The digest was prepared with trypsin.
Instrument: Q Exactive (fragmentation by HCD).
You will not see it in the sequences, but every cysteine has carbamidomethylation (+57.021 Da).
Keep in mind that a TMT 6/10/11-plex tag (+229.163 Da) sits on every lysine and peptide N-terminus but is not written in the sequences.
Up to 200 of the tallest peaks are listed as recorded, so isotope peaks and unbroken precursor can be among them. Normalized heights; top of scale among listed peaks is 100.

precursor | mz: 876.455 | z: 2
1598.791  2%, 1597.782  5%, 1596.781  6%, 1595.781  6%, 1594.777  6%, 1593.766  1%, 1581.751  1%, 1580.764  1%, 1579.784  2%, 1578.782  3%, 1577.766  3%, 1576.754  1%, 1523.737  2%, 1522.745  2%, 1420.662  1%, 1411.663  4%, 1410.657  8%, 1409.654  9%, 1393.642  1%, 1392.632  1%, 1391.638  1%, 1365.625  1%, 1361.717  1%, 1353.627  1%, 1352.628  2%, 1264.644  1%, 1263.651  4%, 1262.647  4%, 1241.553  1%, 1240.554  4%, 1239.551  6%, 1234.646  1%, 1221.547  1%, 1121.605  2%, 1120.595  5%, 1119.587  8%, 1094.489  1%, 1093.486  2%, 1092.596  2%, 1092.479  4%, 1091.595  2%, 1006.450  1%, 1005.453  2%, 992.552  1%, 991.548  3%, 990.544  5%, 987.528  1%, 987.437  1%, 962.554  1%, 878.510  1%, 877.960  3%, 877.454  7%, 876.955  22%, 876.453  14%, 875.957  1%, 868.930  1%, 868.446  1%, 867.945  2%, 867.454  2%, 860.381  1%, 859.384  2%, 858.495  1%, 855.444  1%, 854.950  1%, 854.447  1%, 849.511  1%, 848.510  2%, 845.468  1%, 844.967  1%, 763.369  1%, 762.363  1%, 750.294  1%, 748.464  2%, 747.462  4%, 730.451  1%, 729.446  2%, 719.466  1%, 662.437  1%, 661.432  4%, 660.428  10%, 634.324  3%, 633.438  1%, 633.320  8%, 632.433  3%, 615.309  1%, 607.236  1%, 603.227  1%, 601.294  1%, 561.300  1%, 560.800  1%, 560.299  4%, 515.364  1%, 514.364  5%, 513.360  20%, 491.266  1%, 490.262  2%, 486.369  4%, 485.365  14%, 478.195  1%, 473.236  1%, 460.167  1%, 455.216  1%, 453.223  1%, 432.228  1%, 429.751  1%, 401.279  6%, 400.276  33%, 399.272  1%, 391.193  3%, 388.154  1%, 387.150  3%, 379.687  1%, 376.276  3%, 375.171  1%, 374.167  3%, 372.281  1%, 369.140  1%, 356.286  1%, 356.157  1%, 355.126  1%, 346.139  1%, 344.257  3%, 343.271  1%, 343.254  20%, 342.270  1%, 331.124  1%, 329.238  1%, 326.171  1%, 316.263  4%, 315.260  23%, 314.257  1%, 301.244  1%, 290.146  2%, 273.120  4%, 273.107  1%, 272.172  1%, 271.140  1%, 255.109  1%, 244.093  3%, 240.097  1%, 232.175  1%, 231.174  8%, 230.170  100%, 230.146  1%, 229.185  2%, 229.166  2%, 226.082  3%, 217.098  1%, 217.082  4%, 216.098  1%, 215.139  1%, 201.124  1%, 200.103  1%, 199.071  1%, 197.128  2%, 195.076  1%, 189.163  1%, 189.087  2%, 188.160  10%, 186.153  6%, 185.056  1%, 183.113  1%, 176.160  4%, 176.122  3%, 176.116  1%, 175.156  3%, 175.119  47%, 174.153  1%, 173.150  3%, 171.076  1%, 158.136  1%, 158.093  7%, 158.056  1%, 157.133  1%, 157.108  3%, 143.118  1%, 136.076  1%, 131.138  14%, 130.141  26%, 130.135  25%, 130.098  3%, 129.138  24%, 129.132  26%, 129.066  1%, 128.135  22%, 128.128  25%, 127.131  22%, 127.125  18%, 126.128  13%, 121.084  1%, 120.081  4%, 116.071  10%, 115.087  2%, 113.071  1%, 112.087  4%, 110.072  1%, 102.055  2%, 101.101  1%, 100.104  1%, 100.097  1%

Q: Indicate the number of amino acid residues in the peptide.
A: The peptide has 13 residues.

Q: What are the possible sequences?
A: IGIFSENEE[Methyl]VTDR (prob. 90%)

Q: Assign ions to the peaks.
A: y1+ = 175.119, y2+ = 290.146, y3+ = 391.193, y4+ = 490.262, y5+ = 633.320, y6+ = 762.363, y8+ = 1005.453, y9+ = 1092.479, y10+ = 1239.551, y11+ = 1352.628, y12+ = 1409.654, b1+ = 343.254, b2+ = 400.276, b3+ = 513.360, b4+ = 660.428, b5+ = 747.462, b7+ = 990.544, b8+ = 1119.587, b9+ = 1262.647, b10+ = 1361.717, y1-H2O+ = 157.108, y1-NH3+ = 158.093, y2-NH3+ = 273.120, y3-NH3+ = 374.167, y4-NH3+ = 473.236, y5-H2O+ = 615.309, y7-NH3+ = 859.384, y8-H2O+ = 987.437, y10-H2O+ = 1221.547, y12-H2O+ = 1391.638, b5-H2O+ = 729.446, b6-H2O+ = 858.495, a1+ = 315.260, a2+ = 372.281, a3+ = 485.365, a4+ = 632.433, a5+ = 719.466, a7+ = 962.554, a8+ = 1091.595, a9+ = 1234.646, prec-H2O++ = 867.454, prec-NH3++ = 867.945, prec++ = 876.453, int. VT-H2O = 183.113, int. SE-CO = 189.087, int. SE-H2O = 199.071, int. VT = 201.124, int. EN-CO = 216.098, int. SE = 217.082, int. EN-H2O = 226.082, int. EN = 244.093, int. EE[Methyl] = 273.107, int. SEN = 331.124, int. NEE[Methyl]-H2O = 369.140, int. NEE[Methyl] = 387.150, int. SENE = 460.167, int. FSEN = 478.195, Imm-E = 102.055, Imm-R-NH3 = 112.087, Imm-F = 120.081, whole tag = 230.170, tag reporter = 126.128, tag reporter = 127.125, tag reporter = 127.131, tag reporter = 128.128, tag reporter = 128.135, tag reporter = 129.132, tag reporter = 129.138, tag reporter = 130.135, tag reporter = 130.141, tag reporter = 131.138, Imm-F M+1 = 121.084, y1+ M+1 = 176.122, whole tag M+1 = 231.174, whole tag M+2 = 232.175, a1+ M+1 = 316.263, b1+ M+1 = 344.257, y3-NH3+ M+1 = 375.171, int. NEE[Methyl] M+1 = 388.154, b2+ M+1 = 401.279, a3+ M+1 = 486.369, y4+ M+1 = 491.266, b3+ M+1 = 514.364, b3+ M+2 = 515.364, a4+ M+1 = 633.438, y5+ M+1 = 634.324, b4+ M+1 = 661.432, b4+ M+2 = 662.437, b5-H2O+ M+1 = 730.451, b5+ M+1 = 748.464, y6+ M+1 = 763.369, y7-NH3+ M+1 = 860.381, prec-NH3++ M+1 = 868.446, prec++ M+1 = 876.955, prec++ M+2 = 877.454, prec++ M+3 = 877.960, b7+ M+1 = 991.548, b7+ M+2 = 992.552, y8+ M+1 = 1006.450, a8+ M+1 = 1092.596, y9+ M+1 = 1093.486, y9+ M+2 = 1094.489, b8+ M+1 = 1120.595, b8+ M+2 = 1121.605, y10+ M+1 = 1240.554, y10+ M+2 = 1241.553, b9+ M+1 = 1263.651, b9+ M+2 = 1264.644, y11+ M+1 = 1353.627, y12-H2O+ M+1 = 1392.632, y12+ M+1 = 1410.657, y12+ M+2 = 1411.663